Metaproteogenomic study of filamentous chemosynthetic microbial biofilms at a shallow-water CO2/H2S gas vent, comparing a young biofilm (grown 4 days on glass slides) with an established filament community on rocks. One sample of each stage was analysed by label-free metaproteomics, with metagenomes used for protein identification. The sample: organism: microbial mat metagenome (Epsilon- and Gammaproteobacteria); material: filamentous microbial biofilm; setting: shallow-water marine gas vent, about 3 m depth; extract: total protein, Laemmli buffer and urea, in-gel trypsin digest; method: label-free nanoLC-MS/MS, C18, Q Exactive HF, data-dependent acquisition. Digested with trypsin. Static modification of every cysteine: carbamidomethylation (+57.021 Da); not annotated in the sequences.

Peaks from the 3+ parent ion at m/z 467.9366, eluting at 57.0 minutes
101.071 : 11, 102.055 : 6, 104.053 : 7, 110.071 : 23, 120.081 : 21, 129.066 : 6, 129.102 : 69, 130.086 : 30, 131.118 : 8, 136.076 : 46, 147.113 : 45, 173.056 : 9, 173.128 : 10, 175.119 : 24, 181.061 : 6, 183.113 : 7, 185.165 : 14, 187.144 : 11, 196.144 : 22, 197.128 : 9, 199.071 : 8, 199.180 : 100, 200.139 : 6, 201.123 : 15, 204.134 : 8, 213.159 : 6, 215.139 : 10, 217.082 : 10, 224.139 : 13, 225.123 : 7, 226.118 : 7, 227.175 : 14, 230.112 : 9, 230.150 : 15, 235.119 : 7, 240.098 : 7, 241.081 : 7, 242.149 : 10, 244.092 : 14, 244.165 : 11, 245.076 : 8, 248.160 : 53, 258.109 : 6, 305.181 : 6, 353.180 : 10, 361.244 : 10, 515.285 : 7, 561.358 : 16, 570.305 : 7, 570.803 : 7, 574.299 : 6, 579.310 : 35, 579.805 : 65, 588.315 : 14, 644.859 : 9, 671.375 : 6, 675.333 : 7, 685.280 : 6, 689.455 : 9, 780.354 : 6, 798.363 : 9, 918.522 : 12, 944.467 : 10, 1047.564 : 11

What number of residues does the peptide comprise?
The peptide is 12 residues long.

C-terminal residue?
Lysine (K)

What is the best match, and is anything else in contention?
{"LIQENDKSLITK": 0.99}

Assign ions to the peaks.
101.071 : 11 [immonium Q], 102.055 : 6 [immonium E], 104.053 : 7 [?], 110.071 : 23 [?], 120.081 : 21 [?], 129.066 : 6 [?], 129.102 : 69 [y1-H2O], 130.086 : 30 [y1-NH3], 131.118 : 8 [?], 136.076 : 46 [?], 147.113 : 45 [y1], 173.056 : 9 [?], 173.128 : 10 [int(SL-CO)], 175.119 : 24 [?], 181.061 : 6 [?], 183.113 : 7 [int(SL-H2O)], 185.165 : 14 [?], 187.144 : 11 [int(IT-CO)], 196.144 : 22 [?], 197.128 : 9 [int(IT-H2O)], 199.071 : 8 [?], 199.180 : 100 [a2], 200.139 : 6 [?], 201.123 : 15 [int(SL)], 204.134 : 8 [?], 213.159 : 6 [?], 215.139 : 10 [int(IT)], 217.082 : 10 [?], 224.139 : 13 [?], 225.123 : 7 [?], 226.118 : 7 [?], 227.175 : 14 [b2], 230.112 : 9 [int(QE-CO)], 230.150 : 15 [y2-H2O], 235.119 : 7 [?], 240.098 : 7 [int(QE-H2O)], 241.081 : 7 [?], 242.149 : 10 [int(IQ)], 244.092 : 14 [int(EN)], 244.165 : 11 [?], 245.076 : 8 [?], 248.160 : 53 [y2], 258.109 : 6 [int(QE)], 305.181 : 6 [?], 353.180 : 10 [?], 361.244 : 10 [y3], 515.285 : 7 [y9-H2O^2], 561.358 : 16 [y5], 570.305 : 7 [?], 570.803 : 7 [?], 574.299 : 6 [?], 579.310 : 35 [y10-H2O^2], 579.805 : 65 [y10-NH3^2], 588.315 : 14 [y10^2], 644.859 : 9 [y11^2], 671.375 : 6 [?], 675.333 : 7 [?], 685.280 : 6 [?], 689.455 : 9 [y6], 780.354 : 6 [?], 798.363 : 9 [?], 918.522 : 12 [y8], 944.467 : 10 [?], 1047.564 : 11 [y9]

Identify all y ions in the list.
y1, y2, y3, y5, y6, y8, y9, y10 and y11.